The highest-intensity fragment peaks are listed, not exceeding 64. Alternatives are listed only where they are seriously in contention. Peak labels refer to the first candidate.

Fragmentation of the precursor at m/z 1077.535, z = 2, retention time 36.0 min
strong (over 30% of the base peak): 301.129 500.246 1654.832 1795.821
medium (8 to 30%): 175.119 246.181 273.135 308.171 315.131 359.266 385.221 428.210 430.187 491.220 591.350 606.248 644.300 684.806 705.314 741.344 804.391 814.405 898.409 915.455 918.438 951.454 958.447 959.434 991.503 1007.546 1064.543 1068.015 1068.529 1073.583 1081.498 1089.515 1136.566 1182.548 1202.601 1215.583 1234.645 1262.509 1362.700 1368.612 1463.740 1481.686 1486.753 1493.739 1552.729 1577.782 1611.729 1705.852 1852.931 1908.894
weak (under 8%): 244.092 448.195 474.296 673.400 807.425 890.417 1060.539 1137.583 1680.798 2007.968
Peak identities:
int(QD): 244.092
y2+: 246.181
int(AQD): 315.131
y3+: 359.266
b3+: 385.221
y4+: 474.296
b4+: 500.246
y6+: 673.400
b12++: 684.806
b13++: 741.344
b16++: 898.409
b8+: 918.438
prec-H2O++: 1068.529
y10+: 1073.583
b9+: 1081.498
b10+: 1182.548
b12+: 1368.612
b13+: 1481.686
b14+: 1552.729
y15+: 1654.832
b15+: 1680.798
b16+: 1795.821
b17+: 1908.894
b18+: 2007.968
Peptide: IRDDPSSFYTGELAQDIVK
Posterior probability: 99%
Cleavages seen: 12 of 18 | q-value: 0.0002 | Precursor neutral mass: 2153.055 Da | Residues whose order the peaks leave open: I1-D3, P5-F8, G11-E12

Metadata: organism=Pocillopora acuta. The study asks which coral proteins change at the onset of metamorphosis, from swimming planula to the metamorphosis-committed settler (stage 4). Pools of larvae from distinct brooding Pocillopora acuta parent colonies were sampled at both stages to consider maternal carry-over effects. Sample details: material: whole larvae (pool of 10); time: stage 4 settler. Proteins were subjected to digestion with trypsin. Instrument: Q Exactive HF (fragmentation by HCD).